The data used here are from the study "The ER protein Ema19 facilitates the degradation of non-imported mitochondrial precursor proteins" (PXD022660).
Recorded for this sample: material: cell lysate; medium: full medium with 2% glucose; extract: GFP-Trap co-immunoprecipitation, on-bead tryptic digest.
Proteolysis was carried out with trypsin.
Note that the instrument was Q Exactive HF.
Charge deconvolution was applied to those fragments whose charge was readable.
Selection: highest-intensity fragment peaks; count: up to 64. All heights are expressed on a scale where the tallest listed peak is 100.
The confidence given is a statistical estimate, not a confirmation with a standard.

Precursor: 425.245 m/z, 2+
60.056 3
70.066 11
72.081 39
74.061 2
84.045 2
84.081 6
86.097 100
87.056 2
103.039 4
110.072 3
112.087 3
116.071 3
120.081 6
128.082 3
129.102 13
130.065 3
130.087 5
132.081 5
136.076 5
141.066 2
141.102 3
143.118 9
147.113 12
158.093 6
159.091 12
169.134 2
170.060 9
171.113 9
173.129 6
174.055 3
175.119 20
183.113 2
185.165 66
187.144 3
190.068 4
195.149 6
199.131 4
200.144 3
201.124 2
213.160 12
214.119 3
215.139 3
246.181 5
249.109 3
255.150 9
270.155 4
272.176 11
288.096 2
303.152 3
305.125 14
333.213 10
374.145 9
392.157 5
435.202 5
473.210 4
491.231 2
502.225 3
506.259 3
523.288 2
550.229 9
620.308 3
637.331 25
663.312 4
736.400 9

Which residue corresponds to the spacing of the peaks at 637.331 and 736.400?
A difference of 99.069 is observed; it matches valine (V), residue mass 99.068.

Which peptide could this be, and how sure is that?
LVNW[+3.9949]SVK, 90%

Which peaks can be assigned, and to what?
72.081 = Imm-V; 84.081 = Imm-K-NH3; 86.097 = Imm-L/I; 87.056 = Imm-N; 129.102 = y1-H2O; 130.087 = y1-NH3; 147.113 = y1; 159.091 = Imm-W; 185.165 = a2; 195.149 = b2-H2O; 213.160 = b2; 214.119 = int(VN); 246.181 = y2; 305.125 = int(NW[+3.9949]); 333.213 = y3; 374.145 = int(NW[+3.9949]S-H2O); 392.157 = int(NW[+3.9949]S); 506.259 = y4-NH3; 523.288 = y4; 620.308 = y5-NH3; 637.331 = y5; 736.400 = y6

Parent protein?
Valine--tRNA ligase, mitochondrial (VAS1, P07806, Saccharomyces cerevisiae), residues 320 to 326.

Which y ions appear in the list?
y1, y2, y3, y4, y5 and y6.

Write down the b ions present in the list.
b2.